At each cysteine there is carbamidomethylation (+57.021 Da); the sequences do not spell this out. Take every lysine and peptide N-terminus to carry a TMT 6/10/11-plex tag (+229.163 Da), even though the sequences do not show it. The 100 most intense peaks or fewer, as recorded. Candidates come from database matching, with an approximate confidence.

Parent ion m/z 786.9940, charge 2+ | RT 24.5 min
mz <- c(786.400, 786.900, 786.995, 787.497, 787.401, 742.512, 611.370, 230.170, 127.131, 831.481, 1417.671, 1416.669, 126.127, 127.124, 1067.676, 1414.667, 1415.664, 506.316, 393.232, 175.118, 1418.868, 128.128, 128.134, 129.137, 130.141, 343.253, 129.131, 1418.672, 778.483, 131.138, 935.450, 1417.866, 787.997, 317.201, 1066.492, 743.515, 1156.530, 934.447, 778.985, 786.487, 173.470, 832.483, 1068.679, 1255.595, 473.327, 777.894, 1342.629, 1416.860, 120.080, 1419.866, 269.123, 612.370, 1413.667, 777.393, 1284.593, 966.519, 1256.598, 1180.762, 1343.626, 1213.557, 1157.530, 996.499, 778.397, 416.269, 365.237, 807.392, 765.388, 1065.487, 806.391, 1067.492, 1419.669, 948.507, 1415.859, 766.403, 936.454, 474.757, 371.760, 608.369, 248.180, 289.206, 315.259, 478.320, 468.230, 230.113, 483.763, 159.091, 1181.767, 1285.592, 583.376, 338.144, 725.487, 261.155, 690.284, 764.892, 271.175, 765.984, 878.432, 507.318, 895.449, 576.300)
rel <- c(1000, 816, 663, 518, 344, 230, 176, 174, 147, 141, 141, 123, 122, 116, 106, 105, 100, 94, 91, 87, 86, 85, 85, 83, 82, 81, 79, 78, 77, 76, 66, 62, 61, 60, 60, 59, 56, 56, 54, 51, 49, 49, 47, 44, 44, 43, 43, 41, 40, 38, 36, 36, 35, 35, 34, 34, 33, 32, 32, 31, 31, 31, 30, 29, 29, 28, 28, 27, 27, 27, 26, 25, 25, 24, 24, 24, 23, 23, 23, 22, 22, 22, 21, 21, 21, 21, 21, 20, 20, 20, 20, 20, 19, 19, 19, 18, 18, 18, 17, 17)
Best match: YLPLDLRPK, probability 95%
Chemical formula: C69[13C]8H127N15[15N]2O17; Mass error: -4.5 ppm; Intensity explained: 41%; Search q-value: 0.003; Protein match: Dolichyl-diphosphooligosaccharide--protein glycosyltransferase subunit STT3 (CTHT_0009650, G0S0D7); Protein's organism: Chaetomium thermophilum
Peak identities: 126.13 [reporter ion], 127.12 [reporter ion], 127.13 [reporter ion], 128.13 [reporter ion], 128.13 [reporter ion], 129.13 [reporter ion], 129.14 [reporter ion], 130.14 [reporter ion], 131.14 [reporter ion], 230.17 [whole tag], 365.24 [a1], 371.76 [y4 2+], 393.23 [b1], 473.33 [y2], 478.32 [a2], 506.32 [b2], 507.32 [b2 13C], 725.49 [y4-NH3], 742.51 [y4], 743.52 [y4 13C], 778.48 [p-NH3 2+], 778.99 [p-NH3 2+ 13C], 787.00 [p 2+], 787.50 [p 2+ 13C], 788.00 [p 2+ 13C2], 831.48 [b5], 832.48 [b5 13C], 1067.68 [y7], 1068.68 [y7 13C], 1180.76 [y8], 1181.77 [y8 13C]

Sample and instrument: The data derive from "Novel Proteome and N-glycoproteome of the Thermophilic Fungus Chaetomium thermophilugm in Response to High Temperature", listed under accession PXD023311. The sample is from Thermochaetoides thermophila. Sample conditions: strain: CGMCC 3.17990; material: mycelium; medium: CCM medium; time: 3 days growth; temperature: 30, 50 and 55 °C mixed in one TMT set; fraction: 12. The digestion used trypsin. Note that the data were acquired on Q Exactive Plus with HCD fragmentation.